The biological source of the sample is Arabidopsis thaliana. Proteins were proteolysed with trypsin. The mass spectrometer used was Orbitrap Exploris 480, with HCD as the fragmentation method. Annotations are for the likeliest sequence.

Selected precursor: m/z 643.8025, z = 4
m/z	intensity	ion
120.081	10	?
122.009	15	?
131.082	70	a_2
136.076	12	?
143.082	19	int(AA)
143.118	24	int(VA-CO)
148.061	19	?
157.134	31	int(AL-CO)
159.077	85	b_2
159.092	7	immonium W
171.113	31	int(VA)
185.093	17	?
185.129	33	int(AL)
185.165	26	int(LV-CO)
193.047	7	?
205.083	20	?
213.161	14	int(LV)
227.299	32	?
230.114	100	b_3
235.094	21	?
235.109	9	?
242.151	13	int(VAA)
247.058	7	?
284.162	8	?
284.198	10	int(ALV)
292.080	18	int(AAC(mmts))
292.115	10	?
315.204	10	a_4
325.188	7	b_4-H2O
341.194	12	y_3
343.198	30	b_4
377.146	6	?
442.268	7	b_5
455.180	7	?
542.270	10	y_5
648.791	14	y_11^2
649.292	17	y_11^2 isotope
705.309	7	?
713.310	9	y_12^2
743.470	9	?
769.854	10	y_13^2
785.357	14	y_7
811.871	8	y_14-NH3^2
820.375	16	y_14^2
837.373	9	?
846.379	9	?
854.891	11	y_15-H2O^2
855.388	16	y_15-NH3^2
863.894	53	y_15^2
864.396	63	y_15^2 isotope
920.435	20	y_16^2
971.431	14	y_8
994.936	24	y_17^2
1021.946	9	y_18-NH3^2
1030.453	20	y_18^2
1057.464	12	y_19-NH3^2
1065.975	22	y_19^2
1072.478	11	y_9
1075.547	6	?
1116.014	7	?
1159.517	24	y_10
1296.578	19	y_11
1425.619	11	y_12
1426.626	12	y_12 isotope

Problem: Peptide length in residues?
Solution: Residue count: 24.

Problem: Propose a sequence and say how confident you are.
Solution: SAALVAAC(mmts)ISTIEHSTWNESNHGK
Confidence in the match: 99%